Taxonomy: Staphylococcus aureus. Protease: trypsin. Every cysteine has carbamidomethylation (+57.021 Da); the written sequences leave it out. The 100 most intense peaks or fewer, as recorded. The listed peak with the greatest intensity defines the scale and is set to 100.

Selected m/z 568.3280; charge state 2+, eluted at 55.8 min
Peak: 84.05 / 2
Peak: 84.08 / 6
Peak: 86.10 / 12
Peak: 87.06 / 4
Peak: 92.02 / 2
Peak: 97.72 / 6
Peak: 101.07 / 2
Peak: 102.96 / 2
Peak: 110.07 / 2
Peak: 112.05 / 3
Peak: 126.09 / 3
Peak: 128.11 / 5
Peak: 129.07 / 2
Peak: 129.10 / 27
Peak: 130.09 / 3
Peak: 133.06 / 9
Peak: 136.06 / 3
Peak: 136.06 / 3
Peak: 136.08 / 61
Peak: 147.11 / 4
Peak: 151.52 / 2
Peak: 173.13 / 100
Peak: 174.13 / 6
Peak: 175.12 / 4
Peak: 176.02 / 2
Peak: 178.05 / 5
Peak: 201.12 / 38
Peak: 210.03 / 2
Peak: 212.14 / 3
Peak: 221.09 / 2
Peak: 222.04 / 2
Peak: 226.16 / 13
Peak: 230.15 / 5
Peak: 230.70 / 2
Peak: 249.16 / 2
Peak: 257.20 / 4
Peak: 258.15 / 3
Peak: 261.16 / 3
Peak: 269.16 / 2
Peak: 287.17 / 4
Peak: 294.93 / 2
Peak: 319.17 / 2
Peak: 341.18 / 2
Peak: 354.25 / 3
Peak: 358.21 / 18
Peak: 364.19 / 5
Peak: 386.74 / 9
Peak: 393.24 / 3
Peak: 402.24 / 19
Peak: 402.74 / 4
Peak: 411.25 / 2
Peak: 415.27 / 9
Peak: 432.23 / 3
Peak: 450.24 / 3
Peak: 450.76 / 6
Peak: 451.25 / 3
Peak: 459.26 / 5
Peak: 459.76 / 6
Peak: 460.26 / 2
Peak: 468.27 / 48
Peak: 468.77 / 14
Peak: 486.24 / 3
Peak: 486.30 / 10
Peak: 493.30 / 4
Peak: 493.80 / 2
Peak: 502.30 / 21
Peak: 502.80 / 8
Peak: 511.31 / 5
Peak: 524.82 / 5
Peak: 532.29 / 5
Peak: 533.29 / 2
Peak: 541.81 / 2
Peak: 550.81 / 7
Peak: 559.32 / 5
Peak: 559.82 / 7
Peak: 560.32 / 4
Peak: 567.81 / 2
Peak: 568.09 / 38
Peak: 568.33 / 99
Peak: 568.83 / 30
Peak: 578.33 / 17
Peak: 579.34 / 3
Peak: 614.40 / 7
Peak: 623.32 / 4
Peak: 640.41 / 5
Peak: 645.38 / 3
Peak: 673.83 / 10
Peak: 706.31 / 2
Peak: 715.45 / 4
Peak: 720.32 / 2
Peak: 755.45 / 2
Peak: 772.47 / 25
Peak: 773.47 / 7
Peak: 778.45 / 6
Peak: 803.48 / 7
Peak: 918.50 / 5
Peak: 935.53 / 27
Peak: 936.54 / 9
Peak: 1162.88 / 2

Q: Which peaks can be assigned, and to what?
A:
| m/z | ion |
|---|---|
| 133.06 | y1 +N |
| 261.16 | y2 +K |
| 358.21 | y3 +P |
| 486.30 | y4 +K |
| 614.40 | y5 +K |
| 715.45 | y6 +T |
| 772.47 | y7 +G |
| 386.74 | y7^2 |
| 935.53 | y8 +Y |
| 468.27 | y8^2 |
| 524.82 | y9^2 +L |
| 201.12 | b2 +SL |
| 364.19 | b3 +Y |
| 778.45 | b7 |
| 502.30 | b9^2 +PK |
| 341.18 | y3-NH3 |
| 918.50 | y8-NH3 |
| 459.26 | y8-H2O^2 |
| 459.76 | y8-NH3^2 |
| 493.30 | b9-H2O^2 |
| 173.13 | a2 |
| 559.32 | parent-H2O^2 |
| 568.33 | parent^2 |
| 212.14 | internal TK-H2O |
| 221.09 | internal YG |
| 226.16 | internal KP |
| 230.15 | internal TK |
| 257.20 | internal KK |
| 269.16 | internal GTK-H2O |
| 287.17 | internal GTK |
| 354.25 | internal KKP |
| 415.27 | internal GTKK |
| 450.24 | internal YGTK |
| 84.08 | K-NH3 immonium |
| 86.10 | L/I immonium |
| 87.06 | N immonium |
| 136.08 | Y immonium |
| 174.13 | a2 iso1 |
| 460.26 | y8-NH3^2 iso1 |
| 468.77 | y8^2 iso1 |
| 493.80 | b9-H2O^2 iso1 |
| 502.80 | b9^2 iso1 |
| 559.82 | parent-H2O^2 iso1 |
| 568.83 | parent^2 iso1 |
| 773.47 | y7 iso1 |
| 936.54 | y8 iso1 |

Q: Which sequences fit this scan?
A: SLYGTKKPKN (high)

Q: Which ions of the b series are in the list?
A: b2, b3, b7 and b9.

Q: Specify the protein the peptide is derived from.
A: Small ribosomal subunit protein uS12 (rpsL, P0A0G7), residues 128 to 137.

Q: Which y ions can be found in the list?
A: y1, y2, y3, y4, y5, y6, y7, y8 and y9.